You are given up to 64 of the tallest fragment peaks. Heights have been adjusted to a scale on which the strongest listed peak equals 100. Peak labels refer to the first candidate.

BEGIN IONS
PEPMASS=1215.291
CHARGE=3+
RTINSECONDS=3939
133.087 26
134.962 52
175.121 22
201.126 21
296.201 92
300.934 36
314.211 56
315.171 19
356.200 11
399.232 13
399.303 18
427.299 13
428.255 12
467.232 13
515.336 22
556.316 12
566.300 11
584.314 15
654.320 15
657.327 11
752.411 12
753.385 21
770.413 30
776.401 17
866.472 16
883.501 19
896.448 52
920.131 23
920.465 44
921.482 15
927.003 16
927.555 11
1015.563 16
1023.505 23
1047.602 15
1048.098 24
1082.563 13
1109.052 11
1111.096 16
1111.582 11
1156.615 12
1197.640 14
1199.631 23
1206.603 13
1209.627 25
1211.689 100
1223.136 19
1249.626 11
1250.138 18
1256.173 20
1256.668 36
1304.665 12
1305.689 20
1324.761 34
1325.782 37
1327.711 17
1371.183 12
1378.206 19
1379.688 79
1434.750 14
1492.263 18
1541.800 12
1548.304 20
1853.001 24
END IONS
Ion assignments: 175.121 -> y1, 515.336 -> y4, 1853.001 -> y17, 927.003 -> y17 2+, 1111.096 -> y20 2+, 1223.136 -> y22 2+, 1304.665 -> y23 2+, 1378.206 -> y24 2+, 1434.750 -> y25 2+, 1492.263 -> y26 2+, 1541.800 -> y27 2+, 399.232 -> b4, 776.401 -> b7, 1199.631 -> b10, 896.448 -> b15 2+, 1211.689 -> y11-NH3, 1209.627 -> precursor-NH3 3+
Likeliest peptide: LGLDYVDIFYSHRPDPETPAEETALALDQLVR
Confidence: fairly high, 90%
Also possible: n/a
Elemental formula: C164H251N41O53; Calculated mass: 3642.8206 Da; Share of listed intensity explained: 28%; Stretches of unproven order: L1-D4, S11-H12, R13-D15, P16-D28, Q29-V31

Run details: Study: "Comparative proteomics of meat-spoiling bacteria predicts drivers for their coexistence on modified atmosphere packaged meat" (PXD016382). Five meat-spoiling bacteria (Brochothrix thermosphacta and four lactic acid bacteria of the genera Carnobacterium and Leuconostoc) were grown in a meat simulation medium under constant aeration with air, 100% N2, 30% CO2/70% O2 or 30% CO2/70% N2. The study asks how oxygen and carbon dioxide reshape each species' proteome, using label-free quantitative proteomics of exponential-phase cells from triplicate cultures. Sample details: material: bacterial cells; medium: meat simulation medium; time: exponential growth phase. The digesting enzyme was trypsin. Note that the data were acquired on Q Exactive HF-X with HCD fragmentation.